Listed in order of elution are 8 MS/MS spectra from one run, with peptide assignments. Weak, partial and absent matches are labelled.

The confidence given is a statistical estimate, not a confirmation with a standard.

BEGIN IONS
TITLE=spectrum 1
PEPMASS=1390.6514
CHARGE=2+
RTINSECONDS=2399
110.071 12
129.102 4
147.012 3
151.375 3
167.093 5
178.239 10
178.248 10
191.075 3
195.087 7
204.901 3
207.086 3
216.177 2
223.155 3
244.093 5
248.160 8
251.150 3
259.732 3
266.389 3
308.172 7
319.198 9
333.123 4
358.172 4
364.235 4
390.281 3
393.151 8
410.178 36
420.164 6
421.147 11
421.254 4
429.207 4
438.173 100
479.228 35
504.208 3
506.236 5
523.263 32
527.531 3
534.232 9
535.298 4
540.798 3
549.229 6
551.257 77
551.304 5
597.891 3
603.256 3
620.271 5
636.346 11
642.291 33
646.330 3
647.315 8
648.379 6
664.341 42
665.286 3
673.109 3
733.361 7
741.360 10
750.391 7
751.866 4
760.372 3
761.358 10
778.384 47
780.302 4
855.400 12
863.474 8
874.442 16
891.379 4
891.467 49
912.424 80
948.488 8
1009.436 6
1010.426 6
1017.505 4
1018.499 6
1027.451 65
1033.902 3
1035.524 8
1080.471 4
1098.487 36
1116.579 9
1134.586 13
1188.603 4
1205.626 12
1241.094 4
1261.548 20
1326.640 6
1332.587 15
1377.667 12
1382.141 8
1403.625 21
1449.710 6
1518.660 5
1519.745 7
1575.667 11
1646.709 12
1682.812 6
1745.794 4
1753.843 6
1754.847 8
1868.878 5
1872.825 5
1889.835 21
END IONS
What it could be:
- NEGHIINIGSVAGDAAYAN(deam)GNVYC(cam)ATK, 99%
Error: +0.4 ppm
Cleavages seen: 23 of 26
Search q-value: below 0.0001
Precursor neutral mass: 2779.288 Da
Fragment matches:
ion	m/z
imm. H	110.071
y1-H2O	129.102
int GH-CO	167.093
int GH	195.087
int HI-CO	223.155
b2	244.093
y2	248.160
int HI	251.150
int GHI	308.172
y3	319.198
int C(cam)AT	333.123
int HII	364.235
a4	410.178
b4-H2O	420.164
b4-NH3	421.147
int GHII	421.254
b4	438.173
y4	479.228
a5	523.263
b5-NH3	534.232
b5	551.257
a6	636.346
y5	642.291
b6-H2O	646.330
b6-NH3	647.315
b6	664.341
y6	741.360
a7	750.391
b16-NH3^2	751.866
b16^2	760.372
b7-NH3	761.358
b7	778.384
y7	855.400
a8	863.474
b8-NH3	874.442
b8	891.467
y8	912.424
b9	948.488
y9-H2O	1009.436
y9-NH3	1010.426
b10-H2O	1017.505
b10-NH3	1018.499
y9	1027.451
b10	1035.524
y10-H2O	1080.471
y10	1098.487
b11-H2O	1116.579
b11	1134.586
b12-NH3	1188.603
b12	1205.626
y11	1261.548
y12	1332.587
b14	1377.667
precursor-NH3^2	1382.141
y13	1403.625
y14	1518.660
b16	1519.745
y15	1575.667
y16	1646.709
b17	1682.812
y17	1745.794
b18	1753.843
b18 13C	1754.847
b19	1868.878
y19	1889.835

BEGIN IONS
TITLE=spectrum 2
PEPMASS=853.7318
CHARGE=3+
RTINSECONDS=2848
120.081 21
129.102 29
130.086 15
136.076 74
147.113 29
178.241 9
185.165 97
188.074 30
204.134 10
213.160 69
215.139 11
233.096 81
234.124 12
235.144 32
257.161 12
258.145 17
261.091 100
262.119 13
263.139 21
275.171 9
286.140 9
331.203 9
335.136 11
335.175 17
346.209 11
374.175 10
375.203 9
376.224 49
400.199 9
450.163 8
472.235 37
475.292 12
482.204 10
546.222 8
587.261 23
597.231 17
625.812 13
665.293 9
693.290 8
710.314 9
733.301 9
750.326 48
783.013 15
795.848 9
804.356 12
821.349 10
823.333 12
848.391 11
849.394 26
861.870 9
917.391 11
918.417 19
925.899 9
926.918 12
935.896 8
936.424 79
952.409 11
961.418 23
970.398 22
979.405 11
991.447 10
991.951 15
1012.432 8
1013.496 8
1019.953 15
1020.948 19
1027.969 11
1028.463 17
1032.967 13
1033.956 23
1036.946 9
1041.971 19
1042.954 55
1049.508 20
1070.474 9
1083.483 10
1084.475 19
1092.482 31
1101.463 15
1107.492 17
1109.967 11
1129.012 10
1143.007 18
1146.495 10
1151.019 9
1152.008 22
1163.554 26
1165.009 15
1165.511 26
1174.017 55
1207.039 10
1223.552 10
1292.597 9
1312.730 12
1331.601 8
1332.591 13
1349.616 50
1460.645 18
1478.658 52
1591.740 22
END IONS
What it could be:
- LVYVYAQDFTVNGGSLSETMAQK + a potassium ion in place of a proton (+37.956 Da) (site open), 90%
Precursor neutral mass: 2558.174 Da
Fragment matches:
ion	m/z
imm. F	120.081
y1-H2O	129.102
y1-NH3	130.086
imm. Y	136.076
y1	147.113
a2	185.165
b2	213.160
y2-H2O	257.161
y2-NH3	258.145
y2	275.171
y3	346.209
b3	376.224
b4	475.292
y21^3	783.013
y15-NH3^2	795.848
y15^2	804.356
y16^2	861.870
y17-NH3^2	917.391
y17^2	925.899
y18-H2O^2	952.409
y18^2	961.418
y19-H2O^2	1033.956
y19^2	1042.954
y20-H2O^2	1083.483
y20^2	1092.482
y11	1146.495
y21-H2O^2	1165.009
y21-NH3^2	1165.511
y21^2	1174.017
y22^2	1223.552
y14	1460.645

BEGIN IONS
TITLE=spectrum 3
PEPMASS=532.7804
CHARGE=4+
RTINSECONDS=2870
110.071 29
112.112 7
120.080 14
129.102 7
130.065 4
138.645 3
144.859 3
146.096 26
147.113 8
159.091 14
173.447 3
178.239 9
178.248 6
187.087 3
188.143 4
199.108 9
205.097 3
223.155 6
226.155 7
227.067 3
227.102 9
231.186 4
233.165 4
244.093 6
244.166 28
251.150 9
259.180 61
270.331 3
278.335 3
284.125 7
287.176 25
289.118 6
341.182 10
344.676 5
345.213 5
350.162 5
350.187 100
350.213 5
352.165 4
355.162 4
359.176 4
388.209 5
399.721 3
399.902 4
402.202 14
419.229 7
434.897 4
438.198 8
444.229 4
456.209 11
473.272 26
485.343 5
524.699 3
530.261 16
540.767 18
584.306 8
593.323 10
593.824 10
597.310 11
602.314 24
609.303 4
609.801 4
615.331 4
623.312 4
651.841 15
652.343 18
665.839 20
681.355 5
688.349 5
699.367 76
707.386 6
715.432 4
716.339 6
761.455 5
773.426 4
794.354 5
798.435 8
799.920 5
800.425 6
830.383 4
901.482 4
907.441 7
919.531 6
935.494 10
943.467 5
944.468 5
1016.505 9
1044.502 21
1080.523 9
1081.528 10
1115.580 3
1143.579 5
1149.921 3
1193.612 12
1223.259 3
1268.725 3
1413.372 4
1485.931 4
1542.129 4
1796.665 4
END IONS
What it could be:
- (+26)-IFDQWNIHIHVPEGATPK, 85%
Error: +1.1 ppm
Cleavages seen: 15 of 17
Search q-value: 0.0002
Precursor neutral mass: 2127.092 Da
Fragment matches:
ion	m/z
imm. H	110.071
a1	112.112
imm. F	120.080
y1-H2O	129.102
y1	147.113
imm. W	159.091
int TP	199.108
int IH-CO	223.155
y2-H2O	226.155
int PE	227.102
int DQ	244.093
y2	244.166
int IH	251.150
a2	259.180
int PEG	284.125
b2	287.176
y7-H2O^2	341.182
y3	345.213
y7^2	350.187
int PEGA	355.162
int HIH	388.209
y8^2	399.721
b3	402.202
b10^3	444.229
int PEGAT	456.209
y5	473.272
b4	530.261
b8^2	540.767
y6-H2O	584.306
y11^2	593.323
y11^2 13C	593.824
b9^2	597.310
y6	602.314
b10^2	665.839
y7-H2O	681.355
a5	688.349
y7	699.367
b5	716.339
y8	798.435
y14^2	799.920
y14^2 13C	800.425
b6	830.383
y9	935.494
b7	943.467
b7 13C	944.468
b8	1080.523
b8 13C	1081.528
b9	1193.612

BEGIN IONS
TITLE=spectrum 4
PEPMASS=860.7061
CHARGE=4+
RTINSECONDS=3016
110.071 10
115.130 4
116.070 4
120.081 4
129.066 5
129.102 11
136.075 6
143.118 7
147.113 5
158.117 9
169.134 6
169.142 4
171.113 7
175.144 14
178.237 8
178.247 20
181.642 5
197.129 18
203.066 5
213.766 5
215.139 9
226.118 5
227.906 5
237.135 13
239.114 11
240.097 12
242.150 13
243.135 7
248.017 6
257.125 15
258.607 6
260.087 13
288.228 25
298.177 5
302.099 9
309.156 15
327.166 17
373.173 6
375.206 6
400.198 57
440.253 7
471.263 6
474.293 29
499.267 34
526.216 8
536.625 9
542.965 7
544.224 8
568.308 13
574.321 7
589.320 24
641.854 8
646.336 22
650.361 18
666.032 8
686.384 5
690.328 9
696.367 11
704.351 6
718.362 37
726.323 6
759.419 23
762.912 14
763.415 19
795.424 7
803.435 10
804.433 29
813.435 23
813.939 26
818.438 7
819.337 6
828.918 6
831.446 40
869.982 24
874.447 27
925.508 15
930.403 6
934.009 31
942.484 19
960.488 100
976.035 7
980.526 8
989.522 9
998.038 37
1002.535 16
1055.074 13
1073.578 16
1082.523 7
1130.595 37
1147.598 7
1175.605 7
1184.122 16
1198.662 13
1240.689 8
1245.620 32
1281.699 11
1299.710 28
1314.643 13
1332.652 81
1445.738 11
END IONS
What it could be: no confident match
Precursor neutral mass: 3438.795 Da

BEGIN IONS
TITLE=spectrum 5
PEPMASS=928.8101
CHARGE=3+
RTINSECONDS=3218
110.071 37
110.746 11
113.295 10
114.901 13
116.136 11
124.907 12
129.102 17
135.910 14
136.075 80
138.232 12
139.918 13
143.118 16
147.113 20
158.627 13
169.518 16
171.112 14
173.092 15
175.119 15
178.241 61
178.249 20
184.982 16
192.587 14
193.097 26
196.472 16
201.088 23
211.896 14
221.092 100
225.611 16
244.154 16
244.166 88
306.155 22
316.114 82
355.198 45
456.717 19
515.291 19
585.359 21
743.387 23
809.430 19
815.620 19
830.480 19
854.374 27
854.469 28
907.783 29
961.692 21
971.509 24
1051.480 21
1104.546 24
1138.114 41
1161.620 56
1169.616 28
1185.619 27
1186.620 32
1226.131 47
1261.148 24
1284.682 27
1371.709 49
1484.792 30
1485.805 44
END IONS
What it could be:
- YGLGSSDTTPAHIISVFN(-nh3)NLELVEPK, 20%
- YGLGSSDTTPAHIISVFNN(-nh3)LELVEPK, 20%
These differ only in where the modification sits.
Precursor neutral mass: 2783.408 Da
Fragment matches (first sequence):
ion	m/z
imm. H	110.071
y1-H2O	129.102
imm. Y	136.075
y1	147.113
a2	193.097
b2	221.092
y2	244.166
int PAH	306.155
y3-H2O	355.198
y5	585.359
y10	1185.619
y10 13C	1186.620
y23^2	1226.131
y11	1284.682
y12	1371.709
y13	1484.792
y13 13C	1485.805

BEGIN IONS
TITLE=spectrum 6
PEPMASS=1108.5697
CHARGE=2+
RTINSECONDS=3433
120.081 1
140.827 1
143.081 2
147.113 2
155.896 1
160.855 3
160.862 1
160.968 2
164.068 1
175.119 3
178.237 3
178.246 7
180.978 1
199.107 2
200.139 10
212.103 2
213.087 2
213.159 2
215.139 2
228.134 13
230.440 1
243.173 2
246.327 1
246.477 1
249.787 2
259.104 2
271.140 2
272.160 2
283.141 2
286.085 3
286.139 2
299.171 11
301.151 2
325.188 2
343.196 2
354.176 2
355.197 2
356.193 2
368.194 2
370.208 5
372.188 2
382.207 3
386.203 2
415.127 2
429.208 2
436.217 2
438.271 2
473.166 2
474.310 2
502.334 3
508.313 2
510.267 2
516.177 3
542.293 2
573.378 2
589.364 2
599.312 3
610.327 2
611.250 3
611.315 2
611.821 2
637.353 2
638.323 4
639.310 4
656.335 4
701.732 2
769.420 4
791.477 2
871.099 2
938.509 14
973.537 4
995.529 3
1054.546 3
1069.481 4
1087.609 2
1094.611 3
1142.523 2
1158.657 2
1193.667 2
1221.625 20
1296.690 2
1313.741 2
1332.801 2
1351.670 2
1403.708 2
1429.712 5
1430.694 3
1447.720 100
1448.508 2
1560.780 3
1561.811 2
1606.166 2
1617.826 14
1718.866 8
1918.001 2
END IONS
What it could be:
- NIAAQTGIPEPADW(ox)FSTLLR, 75%
Precursor neutral mass: 2215.125 Da
Fragment matches:
ion	m/z
imm. F	120.081
int AA	143.081
y1	175.119
a2	200.139
int TL	215.139
b2	228.134
int AAQ	271.140
int TGI	272.160
int AQT-H2O	283.141
b3	299.171
int AQT	301.151
b4	370.208
int AAQT	372.188
y4	502.334
y5	589.364
b6	599.312
y10^2	611.315
y10^2 13C	611.821
b7-H2O	638.323
b7-NH3	639.310
b7	656.335
b8	769.420
y7	938.509
y10	1221.625
y12-H2O	1429.712
y12-NH3	1430.694
y12	1447.720
y14	1617.826
y15	1718.866

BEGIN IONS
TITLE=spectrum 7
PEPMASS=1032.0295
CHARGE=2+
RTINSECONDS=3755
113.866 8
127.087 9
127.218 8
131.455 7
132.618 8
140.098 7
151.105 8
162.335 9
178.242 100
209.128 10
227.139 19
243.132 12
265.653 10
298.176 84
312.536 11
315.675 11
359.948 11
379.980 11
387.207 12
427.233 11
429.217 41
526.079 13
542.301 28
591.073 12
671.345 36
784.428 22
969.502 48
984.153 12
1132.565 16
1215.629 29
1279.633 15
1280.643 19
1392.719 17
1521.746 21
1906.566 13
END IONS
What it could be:
- (ac)-IAAMIELFVPEDELM(ox)KR, 40%
Precursor neutral mass: 2062.044 Da
Fragment matches:
ion	m/z
b2-H2O	209.128
b2	227.139
int IE	243.132
b3	298.176
int AAMI	387.207
b4	429.217
b5	542.301
b6	671.345
b7	784.428
y8-CH4SO	969.502
y9	1132.565
y10-CH4SO	1215.629
y10	1279.633
y10 13C	1280.643
y11	1392.719

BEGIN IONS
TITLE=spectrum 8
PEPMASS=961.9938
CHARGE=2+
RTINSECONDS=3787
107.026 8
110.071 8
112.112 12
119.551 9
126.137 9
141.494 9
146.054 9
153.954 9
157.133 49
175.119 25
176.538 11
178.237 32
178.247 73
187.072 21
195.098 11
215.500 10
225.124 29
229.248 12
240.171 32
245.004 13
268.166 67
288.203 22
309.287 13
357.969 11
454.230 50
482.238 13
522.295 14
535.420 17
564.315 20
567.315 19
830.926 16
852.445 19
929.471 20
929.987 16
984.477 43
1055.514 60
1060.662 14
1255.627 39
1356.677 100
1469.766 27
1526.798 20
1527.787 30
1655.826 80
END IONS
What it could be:
- (+26)-IQEGITSLAGYAEIFER, 80%
Precursor neutral mass: 1921.973 Da
Fragment matches:
ion	m/z
a1	112.112
y1	175.119
int EG	187.072
a2	240.171
b2	268.166
b4	454.230
y4	564.315
b5	567.315
y8	984.477
y9	1055.514
y11	1255.627
y12	1356.677
y13	1469.766
y14	1526.798
y15	1655.826

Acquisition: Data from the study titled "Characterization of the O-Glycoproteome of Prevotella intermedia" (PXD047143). Sample from Prevotella intermedia ATCC 25611 = DSM 20706. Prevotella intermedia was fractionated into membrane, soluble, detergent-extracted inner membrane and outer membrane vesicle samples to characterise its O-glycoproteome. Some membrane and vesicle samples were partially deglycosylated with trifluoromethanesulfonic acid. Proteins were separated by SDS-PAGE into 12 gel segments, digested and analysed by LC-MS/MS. Enzymatic digestion was performed using trypsin. Spectra from Orbitrap Fusion Lumos, fragmentation method HCD.